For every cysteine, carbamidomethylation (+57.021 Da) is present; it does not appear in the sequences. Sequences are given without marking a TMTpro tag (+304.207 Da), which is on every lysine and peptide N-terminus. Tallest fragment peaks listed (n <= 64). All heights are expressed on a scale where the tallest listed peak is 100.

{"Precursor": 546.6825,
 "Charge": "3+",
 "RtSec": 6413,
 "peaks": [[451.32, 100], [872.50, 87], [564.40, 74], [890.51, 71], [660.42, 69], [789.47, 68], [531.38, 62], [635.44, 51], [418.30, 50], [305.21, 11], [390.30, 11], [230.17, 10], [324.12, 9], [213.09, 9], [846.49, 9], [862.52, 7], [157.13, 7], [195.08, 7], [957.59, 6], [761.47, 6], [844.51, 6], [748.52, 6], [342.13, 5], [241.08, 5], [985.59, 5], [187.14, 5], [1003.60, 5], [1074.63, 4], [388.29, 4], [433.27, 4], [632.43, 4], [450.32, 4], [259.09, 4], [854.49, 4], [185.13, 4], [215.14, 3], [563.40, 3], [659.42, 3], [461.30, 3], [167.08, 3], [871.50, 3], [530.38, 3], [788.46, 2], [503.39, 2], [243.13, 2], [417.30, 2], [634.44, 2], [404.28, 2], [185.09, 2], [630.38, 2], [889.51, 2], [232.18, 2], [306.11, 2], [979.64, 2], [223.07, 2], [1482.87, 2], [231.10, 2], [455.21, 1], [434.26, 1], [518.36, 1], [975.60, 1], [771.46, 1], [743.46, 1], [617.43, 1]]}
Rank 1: IIEETLALK, probability 0.99
Elemental formula: C63[13C]14H134N12[15N]4O21
Mass error: -0.2 ppm
Share of listed intensity explained: 87%
Backbone bonds with an ion: 8 of 8
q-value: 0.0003
Protein match: Actin-related protein 2/3 complex subunit 2 (Arpc2, Q9CVB6)
Location: 10-18
Peak annotations: internal LA-28 (157.13), internal LA (185.13), internal TL-28 (187.14), internal ET-18 (213.09), internal TL (215.14), internal ET (231.10), internal EE-18 (241.08), internal IE (243.13), internal EE (259.09), tag ion (305.21), a_1 (390.30), b_1 (418.30), y_1 (451.32), a_2 (503.39), b_2 (531.38), y_2 (564.40), y_3-18 (617.43), a_3 (632.43), y_3 (635.44), b_3 (660.42), y_4 (748.52), a_4 (761.47), b_4-18 (771.46), b_4 (789.47), a_5 (862.52), b_5-18 (872.50), b_5 (890.51), a_6 (975.60), b_6-18 (985.59), b_6 (1003.60), b_7 (1074.63)

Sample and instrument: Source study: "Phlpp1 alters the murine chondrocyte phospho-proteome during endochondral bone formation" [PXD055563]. Species sampled: Mus musculus. Protease used: trypsin. Note that the instrument was Orbitrap Fusion Lumos.